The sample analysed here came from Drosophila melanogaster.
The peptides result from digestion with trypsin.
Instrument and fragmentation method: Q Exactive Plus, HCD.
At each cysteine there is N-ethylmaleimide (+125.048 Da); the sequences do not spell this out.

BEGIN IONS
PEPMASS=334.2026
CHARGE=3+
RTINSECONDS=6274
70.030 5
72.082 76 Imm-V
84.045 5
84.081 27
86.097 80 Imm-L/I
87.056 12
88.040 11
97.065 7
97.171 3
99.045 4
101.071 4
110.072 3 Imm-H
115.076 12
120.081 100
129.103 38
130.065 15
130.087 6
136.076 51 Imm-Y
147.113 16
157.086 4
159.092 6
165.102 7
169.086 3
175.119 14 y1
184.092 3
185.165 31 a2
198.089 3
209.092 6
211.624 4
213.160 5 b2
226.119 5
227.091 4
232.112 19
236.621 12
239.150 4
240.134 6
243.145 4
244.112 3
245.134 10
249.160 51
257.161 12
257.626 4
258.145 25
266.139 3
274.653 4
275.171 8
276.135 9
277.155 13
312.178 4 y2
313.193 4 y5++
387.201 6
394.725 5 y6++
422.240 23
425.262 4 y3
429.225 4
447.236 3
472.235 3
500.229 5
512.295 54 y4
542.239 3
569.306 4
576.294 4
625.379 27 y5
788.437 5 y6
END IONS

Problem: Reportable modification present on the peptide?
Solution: No, none to report.

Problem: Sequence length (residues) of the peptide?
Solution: 8 amino acid residues.

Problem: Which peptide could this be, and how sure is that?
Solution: VLYISLHR
Assignment confidence: 0.99
Likely also present: NKWFFQK, charge 3, m/z 333.18; its peaks: y1 147.113, b2 243.145, y2 275.171, y3 422.240, b3 429.225, y4 569.306, b4 576.294